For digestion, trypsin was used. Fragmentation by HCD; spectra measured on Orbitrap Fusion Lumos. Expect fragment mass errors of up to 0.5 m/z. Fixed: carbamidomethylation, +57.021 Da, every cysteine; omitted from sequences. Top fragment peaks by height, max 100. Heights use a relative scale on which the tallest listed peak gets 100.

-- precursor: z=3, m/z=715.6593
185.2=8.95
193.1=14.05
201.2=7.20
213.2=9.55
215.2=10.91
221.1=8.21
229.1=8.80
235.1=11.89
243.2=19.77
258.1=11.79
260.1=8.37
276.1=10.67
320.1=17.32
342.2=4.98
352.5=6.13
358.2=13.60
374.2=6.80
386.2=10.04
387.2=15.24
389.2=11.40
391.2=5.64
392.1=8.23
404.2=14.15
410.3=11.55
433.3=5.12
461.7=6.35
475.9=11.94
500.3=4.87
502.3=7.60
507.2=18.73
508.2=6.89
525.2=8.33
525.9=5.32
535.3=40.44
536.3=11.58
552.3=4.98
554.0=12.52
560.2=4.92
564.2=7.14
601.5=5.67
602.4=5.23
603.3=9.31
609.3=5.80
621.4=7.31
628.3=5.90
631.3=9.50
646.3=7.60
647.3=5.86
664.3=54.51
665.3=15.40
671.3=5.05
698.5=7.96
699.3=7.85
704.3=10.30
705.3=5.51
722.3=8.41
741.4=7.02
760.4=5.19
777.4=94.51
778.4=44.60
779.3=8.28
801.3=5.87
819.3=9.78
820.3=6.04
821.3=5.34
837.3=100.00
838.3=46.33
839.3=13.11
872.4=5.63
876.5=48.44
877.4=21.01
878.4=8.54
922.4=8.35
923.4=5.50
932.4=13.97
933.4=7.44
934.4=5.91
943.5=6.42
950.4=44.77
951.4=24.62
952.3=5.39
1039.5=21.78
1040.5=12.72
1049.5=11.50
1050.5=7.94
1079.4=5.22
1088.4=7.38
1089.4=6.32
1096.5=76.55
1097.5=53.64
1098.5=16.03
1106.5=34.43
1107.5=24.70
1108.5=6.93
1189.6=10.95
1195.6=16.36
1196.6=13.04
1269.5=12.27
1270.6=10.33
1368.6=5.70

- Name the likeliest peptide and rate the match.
  PMYDGGTDIVGYVLEMQEK
Reliability: very likely
Lower-ranked matches: none

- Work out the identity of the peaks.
  276.1 → y2+
404.2 → y3+
535.3 → y4+
664.3 → y5+
777.4 → y6+
389.2 → y6++
876.5 → y7+
1039.5 → y8+
1096.5 → y9+
1195.6 → y10+
229.1 → b2+
392.1 → b3+
507.2 → b4+
564.2 → b5+
621.4 → b6+
722.3 → b7+
837.3 → b8+
950.4 → b9+
475.9 → b9++
1049.5 → b10+
525.2 → b10++
1106.5 → b11+
554.0 → b11++
1269.5 → b12+
1368.6 → b13+
741.4 → b14++
258.1 → y2-H2O+
386.2 → y3-H2O+
387.2 → y3-NH3+
760.4 → y6-NH3+
374.2 → b3-H2O+
603.3 → b6-H2O+
704.3 → b7-H2O+
819.3 → b8-H2O+
932.4 → b9-H2O+
1088.4 → b11-H2O+
201.2 → a2+
508.2 → b4+ isotope
536.3 → y4+ isotope
665.3 → y5+ isotope
705.3 → b7-H2O+ isotope
778.4 → y6+ isotope
820.3 → b8-H2O+ isotope
838.3 → b8+ isotope
933.4 → b9-H2O+ isotope
951.4 → b9+ isotope
1040.5 → y8+ isotope
1050.5 → b10+ isotope
1089.4 → b11-H2O+ isotope
1097.5 → y9+ isotope
1107.5 → b11+ isotope
1196.6 → y10+ isotope
1270.6 → b12+ isotope

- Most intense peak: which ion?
  mz=837.3; ion=b8+; description=the first 8 residues (PMYDGGTD), charge 1+

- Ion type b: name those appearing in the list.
  b2, b3, b4, b5, b6, b7, b8, b9, b10, b11, b12, b13 and b14.

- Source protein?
  Titin (TTN, Q8WZ42), residues 30292 to 30310.